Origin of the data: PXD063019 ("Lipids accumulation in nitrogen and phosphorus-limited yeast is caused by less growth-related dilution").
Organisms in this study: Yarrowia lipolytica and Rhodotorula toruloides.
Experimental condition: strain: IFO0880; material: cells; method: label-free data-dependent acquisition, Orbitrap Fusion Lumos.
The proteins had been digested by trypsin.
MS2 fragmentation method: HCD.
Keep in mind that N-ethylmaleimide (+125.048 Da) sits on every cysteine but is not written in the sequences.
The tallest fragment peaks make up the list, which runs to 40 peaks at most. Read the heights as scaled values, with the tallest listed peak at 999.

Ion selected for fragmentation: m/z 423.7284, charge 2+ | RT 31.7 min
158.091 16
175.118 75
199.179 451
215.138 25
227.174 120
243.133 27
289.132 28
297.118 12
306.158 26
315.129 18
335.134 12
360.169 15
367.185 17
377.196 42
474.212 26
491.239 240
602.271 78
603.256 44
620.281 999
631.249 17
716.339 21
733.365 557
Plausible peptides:
  LLENAMR	75%
  ILENAMR	20%
Leucine and isoleucine cannot be told apart here.
Peak annotations for the leading candidate: 158.091 = y1-NH3; 175.118 = y1; 199.179 = a2; 215.138 = int(LE-CO); 227.174 = b2; 243.133 = int(LE); 289.132 = y2-NH3; 297.118 = int(ENA-H2O); 306.158 = y2; 315.129 = int(ENA); 360.169 = y3-NH3; 367.185 = y6(2+); 377.196 = y3; 474.212 = y4-NH3; 491.239 = y4; 602.271 = y5-H2O; 603.256 = y5-NH3; 620.281 = y5; 716.339 = y6-NH3; 733.365 = y6